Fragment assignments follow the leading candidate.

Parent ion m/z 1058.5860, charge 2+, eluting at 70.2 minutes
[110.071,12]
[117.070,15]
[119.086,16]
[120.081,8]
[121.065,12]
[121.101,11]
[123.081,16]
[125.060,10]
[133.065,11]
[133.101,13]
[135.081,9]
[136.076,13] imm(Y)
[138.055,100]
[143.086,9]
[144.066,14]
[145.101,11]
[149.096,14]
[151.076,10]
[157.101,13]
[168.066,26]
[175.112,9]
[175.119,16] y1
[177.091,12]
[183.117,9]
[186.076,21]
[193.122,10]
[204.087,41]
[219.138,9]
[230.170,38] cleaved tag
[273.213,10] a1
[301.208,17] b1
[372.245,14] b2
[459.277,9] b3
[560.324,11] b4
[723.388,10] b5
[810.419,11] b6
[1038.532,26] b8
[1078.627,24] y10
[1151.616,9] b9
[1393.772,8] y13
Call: [TMT6plex]-AASTYSLDILYSGSGILR (99%)
Modifications: a TMT 6/10/11-plex tag on the N-terminus
Formula: C92[13C]4H155N22[15N]O30
Bonds covered: 9 of 17
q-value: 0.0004
Protein: Microsomal triglyceride transfer protein large subunit (Mttp, O08601)
Species: Mus musculus
Observed mass: 2115.157 Da
Stretches of unproven order: L7-D8, L10-L17

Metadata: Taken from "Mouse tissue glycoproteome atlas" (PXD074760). The sample material stems from Mus musculus. Recorded for this sample: strain: C57BL/6N; material: small intestine; extract: glycopeptide enriched (ZIC-HILIC); sex: 5 male and 5 female mice plus pooled reference in one TMT set. The enzyme used for digestion was trypsin. These are HCD spectra acquired on Orbitrap Exploris 240.